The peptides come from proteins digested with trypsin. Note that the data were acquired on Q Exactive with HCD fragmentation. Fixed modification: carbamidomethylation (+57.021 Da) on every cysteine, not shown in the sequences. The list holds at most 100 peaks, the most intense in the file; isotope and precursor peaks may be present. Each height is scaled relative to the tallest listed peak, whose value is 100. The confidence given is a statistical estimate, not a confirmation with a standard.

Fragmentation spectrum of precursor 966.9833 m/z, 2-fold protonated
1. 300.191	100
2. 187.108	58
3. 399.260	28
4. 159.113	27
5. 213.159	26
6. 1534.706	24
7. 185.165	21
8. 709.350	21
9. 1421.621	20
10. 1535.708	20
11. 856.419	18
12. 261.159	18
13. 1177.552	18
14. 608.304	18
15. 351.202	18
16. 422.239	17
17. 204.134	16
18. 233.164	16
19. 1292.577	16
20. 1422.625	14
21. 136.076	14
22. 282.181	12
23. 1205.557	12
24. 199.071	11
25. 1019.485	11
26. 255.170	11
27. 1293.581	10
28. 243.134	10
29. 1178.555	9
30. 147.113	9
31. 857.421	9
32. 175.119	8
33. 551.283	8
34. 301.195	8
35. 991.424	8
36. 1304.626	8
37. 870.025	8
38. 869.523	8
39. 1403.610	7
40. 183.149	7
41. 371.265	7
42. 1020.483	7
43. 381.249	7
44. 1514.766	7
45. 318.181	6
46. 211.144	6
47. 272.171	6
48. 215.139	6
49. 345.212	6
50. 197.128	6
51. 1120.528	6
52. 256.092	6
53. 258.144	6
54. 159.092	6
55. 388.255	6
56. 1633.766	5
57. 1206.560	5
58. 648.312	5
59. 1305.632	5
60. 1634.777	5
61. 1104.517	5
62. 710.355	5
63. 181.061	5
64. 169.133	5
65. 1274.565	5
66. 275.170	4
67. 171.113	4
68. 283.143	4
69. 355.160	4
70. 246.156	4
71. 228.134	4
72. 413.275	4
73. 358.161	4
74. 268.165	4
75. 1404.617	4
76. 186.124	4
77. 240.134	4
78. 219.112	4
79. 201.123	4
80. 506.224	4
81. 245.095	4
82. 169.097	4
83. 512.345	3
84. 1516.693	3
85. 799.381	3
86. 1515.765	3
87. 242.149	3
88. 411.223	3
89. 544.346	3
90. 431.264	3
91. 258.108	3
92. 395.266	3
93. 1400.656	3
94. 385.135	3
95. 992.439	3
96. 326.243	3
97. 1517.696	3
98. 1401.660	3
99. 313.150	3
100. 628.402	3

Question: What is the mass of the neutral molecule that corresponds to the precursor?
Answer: The value is 1931.952 Da, the product of (m/z − 1.00728) and 2.

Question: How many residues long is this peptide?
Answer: Residue count: 18.

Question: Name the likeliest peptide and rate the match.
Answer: SVLVLEDGTYFTGEAFGK
Est. probability: 0.99

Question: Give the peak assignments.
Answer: 147.113 [y1] | 204.134 [y2] | 351.202 [y3] | 422.239 [y4] | 551.283 [y5] | 608.304 [y6] | 709.350 [y7] | 856.419 [y8] | 1019.485 [y9] | 1120.528 [y10] | 1177.552 [y11] | 1292.577 [y12] | 1421.621 [y13] | 1534.706 [y14] | 1633.766 [y15] | 187.108 [b2] | 300.191 [b3] | 399.260 [b4] | 512.345 [b5] | 186.124 [y2-H2O] | 1274.565 [y12-H2O] | 1403.610 [y13-H2O] | 1516.693 [y14-H2O] | 169.097 [b2-H2O] | 282.181 [b3-H2O] | 381.249 [b4-H2O] | 159.113 [a2] | 371.265 [a4] | 185.165 [int. VL-CO] | 213.159 [int. VL] | 215.139 [int. LE-CO] | 219.112 [int. AF] | 243.134 [int. LE] | 258.108 [int. GEA] | 326.243 [int. LVL] | 358.161 [int. LED] | 136.076 [immonium Y] | 301.195 [b3 isotope] | 710.355 [y7 isotope] | 857.421 [y8 isotope] | 1020.483 [y9 isotope] | 1178.555 [y11 isotope] | 1293.581 [y12 isotope] | 1404.617 [y13-H2O isotope] | 1422.625 [y13 isotope] | 1517.696 [y14-H2O isotope] | 1535.708 [y14 isotope] | 1634.777 [y15 isotope]

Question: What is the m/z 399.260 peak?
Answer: You are looking at b4 at m/z 399.260, which corresponds to the first 4 residues (SVLV), charge 1+.

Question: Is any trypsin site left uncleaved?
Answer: No site was missed.

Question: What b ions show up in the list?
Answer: b2, b3, b4 and b5.

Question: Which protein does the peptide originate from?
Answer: Carbamoyl phosphate synthase small chain (carA, A3DGK9, Acetivibrio thermocellus), residues 3 to 20.